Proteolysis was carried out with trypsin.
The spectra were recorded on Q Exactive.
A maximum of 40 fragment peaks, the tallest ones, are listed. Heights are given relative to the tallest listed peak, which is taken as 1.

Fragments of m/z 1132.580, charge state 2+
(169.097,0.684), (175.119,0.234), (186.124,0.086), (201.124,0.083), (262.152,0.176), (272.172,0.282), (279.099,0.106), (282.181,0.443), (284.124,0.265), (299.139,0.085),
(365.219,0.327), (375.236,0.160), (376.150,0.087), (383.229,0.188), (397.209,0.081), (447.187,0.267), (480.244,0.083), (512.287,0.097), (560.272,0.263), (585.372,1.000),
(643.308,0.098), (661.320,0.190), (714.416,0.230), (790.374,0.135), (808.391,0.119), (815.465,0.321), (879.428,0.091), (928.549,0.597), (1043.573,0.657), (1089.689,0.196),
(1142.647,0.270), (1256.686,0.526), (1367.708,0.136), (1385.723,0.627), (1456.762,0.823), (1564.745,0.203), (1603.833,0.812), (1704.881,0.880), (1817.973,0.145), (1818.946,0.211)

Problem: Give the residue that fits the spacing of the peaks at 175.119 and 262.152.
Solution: Subtraction gives 87.033, which matches the residue mass of serine (S) (87.032).

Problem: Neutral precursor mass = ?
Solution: 2263.145 Da, the result of (m/z minus 1.00728) times 2.

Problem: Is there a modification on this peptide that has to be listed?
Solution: No, there is none to report.

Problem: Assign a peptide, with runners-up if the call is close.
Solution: YDPALTFAENVDLTEPILSR
Assignment confidence: 0.99

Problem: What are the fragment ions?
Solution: {"internal-PA": 169.097, "y1": 175.119, "internal-LS": 201.124, "y2": 262.152, "b2": 279.099, "internal-PAL": 282.181, "internal-DPA": 284.124, "y3": 375.236, "b3": 376.150, "internal-PALT": 383.229, "internal-DPAL": 397.209, "b4": 447.187, "b5": 560.272, "y5": 585.372, "b6-H2O": 643.308, "b6": 661.320, "y6": 714.416, "b7-H2O": 790.374, "b7": 808.391, "y7": 815.465, "b8": 879.428, "y8": 928.549, "y9": 1043.573, "y10": 1142.647, "y11": 1256.686, "y12-H2O": 1367.708, "y12": 1385.723, "y13": 1456.762, "y14": 1603.833, "y15": 1704.881, "y16": 1817.973}

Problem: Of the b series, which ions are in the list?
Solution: b2, b3, b4, b5, b6, b7 and b8.

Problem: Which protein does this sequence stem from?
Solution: DNA replication licensing factor MCM2 (DPMN_122191, A0A9D4JQ64), residues 471 to 490 (shared; other genes: 1).

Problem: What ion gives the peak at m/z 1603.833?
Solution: m/z 1603.833 corresponds to y14, i.e. the last 14 residues (FAENVDLTEPILSR), charge 1+.